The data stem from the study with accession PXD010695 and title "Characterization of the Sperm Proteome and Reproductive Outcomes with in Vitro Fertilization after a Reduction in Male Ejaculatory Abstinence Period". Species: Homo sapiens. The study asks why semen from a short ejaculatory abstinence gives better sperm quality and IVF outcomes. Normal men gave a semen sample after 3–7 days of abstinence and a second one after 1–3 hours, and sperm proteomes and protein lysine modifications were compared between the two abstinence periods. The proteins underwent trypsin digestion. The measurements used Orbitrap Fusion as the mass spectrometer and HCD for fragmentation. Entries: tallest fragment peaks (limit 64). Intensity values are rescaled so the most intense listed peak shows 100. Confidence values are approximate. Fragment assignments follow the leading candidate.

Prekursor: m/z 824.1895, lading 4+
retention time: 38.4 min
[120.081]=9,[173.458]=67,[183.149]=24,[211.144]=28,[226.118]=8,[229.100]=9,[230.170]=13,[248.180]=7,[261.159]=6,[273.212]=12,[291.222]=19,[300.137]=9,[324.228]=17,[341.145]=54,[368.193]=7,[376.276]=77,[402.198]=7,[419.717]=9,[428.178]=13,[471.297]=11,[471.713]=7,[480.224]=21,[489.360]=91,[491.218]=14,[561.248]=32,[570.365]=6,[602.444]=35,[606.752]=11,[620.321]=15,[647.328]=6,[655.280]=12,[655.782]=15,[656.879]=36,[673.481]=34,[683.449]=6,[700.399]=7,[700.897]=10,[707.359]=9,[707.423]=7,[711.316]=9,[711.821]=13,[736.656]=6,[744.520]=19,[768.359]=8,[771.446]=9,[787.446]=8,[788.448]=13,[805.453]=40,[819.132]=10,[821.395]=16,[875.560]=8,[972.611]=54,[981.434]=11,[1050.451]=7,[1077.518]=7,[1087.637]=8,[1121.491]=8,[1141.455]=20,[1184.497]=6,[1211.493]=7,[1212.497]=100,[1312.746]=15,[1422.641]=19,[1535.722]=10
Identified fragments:
b9 1212.497
y2 489.360
y1 376.276
y7 972.611
internal-PGAD 341.145
y11++ 656.879
y3 602.444
y4 673.481
internal-PL 211.144
internal-PL-CO 183.149
b8 1141.455
y5 744.520
b11 1422.641
internal-PLI 324.228
b6 821.395
b4 620.321
y11 1312.746
tag ion 230.170
a1 273.212
internal-PLIF 471.297
b7 981.434
b12 1535.722
y12++ M+1 700.897
internal-PM 229.100
internal-PMA 300.137
immonium F 120.081
b5 707.359
y6 875.560
y8 1087.637
internal-PGA 226.118
y12++ 700.399
internal-IF 261.159
internal-PLIFVL 683.449
a9 1184.497
internal-PLIFV 570.365
Proposed peptide: (tmt)-AFGDSNC(cam)C(cam)APLIFVLSPGADPMAALLK(tmt) - highly likely
Precursor error: +6.8 ppm | Cleavages seen: 18 of 26 | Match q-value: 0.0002 | Residues the ladder does not order: A1-D4, P10-L11, F13-L15, P17-A19